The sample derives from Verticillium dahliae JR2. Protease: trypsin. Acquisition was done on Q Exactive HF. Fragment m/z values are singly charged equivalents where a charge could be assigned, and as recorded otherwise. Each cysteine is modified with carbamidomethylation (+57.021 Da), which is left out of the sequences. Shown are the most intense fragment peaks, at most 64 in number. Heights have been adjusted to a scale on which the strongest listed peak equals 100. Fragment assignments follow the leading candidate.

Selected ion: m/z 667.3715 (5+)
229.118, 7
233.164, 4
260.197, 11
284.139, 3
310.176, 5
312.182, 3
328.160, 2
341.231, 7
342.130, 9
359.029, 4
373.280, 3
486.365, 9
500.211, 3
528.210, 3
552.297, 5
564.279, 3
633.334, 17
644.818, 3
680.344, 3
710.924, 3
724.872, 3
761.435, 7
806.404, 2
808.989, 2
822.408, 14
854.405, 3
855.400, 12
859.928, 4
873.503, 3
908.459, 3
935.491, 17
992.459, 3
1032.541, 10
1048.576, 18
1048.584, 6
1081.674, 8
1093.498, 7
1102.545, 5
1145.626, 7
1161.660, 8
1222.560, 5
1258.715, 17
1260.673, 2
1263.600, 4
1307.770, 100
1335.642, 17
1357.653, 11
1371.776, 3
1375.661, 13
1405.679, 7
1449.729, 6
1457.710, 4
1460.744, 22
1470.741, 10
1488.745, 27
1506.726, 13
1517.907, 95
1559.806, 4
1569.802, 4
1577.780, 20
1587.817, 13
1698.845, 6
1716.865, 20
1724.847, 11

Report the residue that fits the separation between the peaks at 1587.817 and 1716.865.
Observed 129.048, residue mass 129.043, matched to glutamate (E).

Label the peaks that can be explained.
260.197 is y2 +IK, 373.280 is y3 +L, 486.365 is y4 +I, 1081.674 is y9, 1307.770 is y11 +PE, 710.924 is y12²⁺ +L, 1517.907 is y13 +P, 808.989 is y14²⁺ +V, 873.503 is y15²⁺ +E, 341.231 is b3 +ALR, 633.334 is b5 +YE, 761.435 is b6 +K, 1102.545 is b9 +PED, 644.818 is b10²⁺ +W, 1375.661 is b11 +S, 1488.745 is b12 +I, 1587.817 is b13 +V, 1716.865 is b14 +E, 908.459 is b15²⁺ +V, 1357.653 is b11-H2O, 1470.741 is b12-H2O, 1569.802 is b13-H2O, 1698.845 is b14-H2O, 1460.744 is a12, 229.118 is int(VE), 342.130 is int(PED), 528.210 is int(PEDW)

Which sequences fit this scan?
ALRYEKPEDWSIVEVPLPELRPNDILIK, probability 0.99

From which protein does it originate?
Enoyl reductase (ER) domain-containing protein (BJF96_g212, A0A2J8F1L9), residues 10 to 37.

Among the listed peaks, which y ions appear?
y2, y3, y4, y9, y11, y12, y13, y14 and y15.